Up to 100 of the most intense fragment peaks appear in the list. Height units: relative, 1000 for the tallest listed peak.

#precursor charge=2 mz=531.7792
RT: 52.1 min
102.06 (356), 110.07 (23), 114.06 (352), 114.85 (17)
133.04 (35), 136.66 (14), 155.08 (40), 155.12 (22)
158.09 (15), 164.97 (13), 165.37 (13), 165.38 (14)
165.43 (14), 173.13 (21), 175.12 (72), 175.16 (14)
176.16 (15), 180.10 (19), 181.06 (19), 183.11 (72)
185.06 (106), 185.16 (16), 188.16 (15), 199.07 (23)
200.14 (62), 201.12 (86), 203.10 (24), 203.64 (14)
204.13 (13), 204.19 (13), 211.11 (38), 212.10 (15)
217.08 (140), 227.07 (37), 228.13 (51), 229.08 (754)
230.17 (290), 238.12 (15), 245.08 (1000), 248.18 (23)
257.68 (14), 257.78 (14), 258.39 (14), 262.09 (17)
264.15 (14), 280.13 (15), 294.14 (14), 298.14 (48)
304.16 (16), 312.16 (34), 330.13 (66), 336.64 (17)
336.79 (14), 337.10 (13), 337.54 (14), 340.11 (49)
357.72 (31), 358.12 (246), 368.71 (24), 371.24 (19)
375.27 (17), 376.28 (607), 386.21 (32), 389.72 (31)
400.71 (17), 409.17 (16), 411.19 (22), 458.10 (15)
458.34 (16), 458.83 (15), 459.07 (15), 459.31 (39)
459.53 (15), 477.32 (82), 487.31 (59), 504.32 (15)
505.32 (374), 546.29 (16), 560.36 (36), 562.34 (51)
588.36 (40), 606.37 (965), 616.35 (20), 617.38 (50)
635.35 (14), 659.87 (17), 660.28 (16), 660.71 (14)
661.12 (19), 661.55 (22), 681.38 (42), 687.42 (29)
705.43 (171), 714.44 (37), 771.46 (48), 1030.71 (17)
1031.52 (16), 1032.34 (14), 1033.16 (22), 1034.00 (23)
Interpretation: [Acetyl]-ADEVTEK[TMT6plex]
P(correct): 99%
Calculated mass: 1061.5444 Da
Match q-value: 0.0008
From protein: Caveolin-1 (Cav1, P49817)
Residues whose order the peaks leave open: none
Identified fragments:
102.06 → Imm-E
114.06 → b1
173.13 → int. VT-CO
183.11 → int. VT-H2O
201.12 → int. VT
217.08 → int. DE-CO
227.07 → int. DE-H2O
229.08 → b2
230.17 → tag ion
245.08 → int. DE
330.13 → a3
340.11 → b3-H2O
358.12 → b3
376.28 → y1
487.31 → y2-H2O
505.32 → y2
588.36 → y3-H2O
606.37 → y3
687.42 → y4-H2O
705.43 → y4

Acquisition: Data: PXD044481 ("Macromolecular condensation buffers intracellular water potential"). Organism(s): Mus musculus. Conditions of this sample: material: primary lung fibroblasts; tmt channels: control, hypoosmotic, hyperosmotic, low temperature, high temperature (duplicates) mixed in one run. Digestion was done with trypsin. For these measurements the instrument was Q Exactive and fragmentation was done by HCD.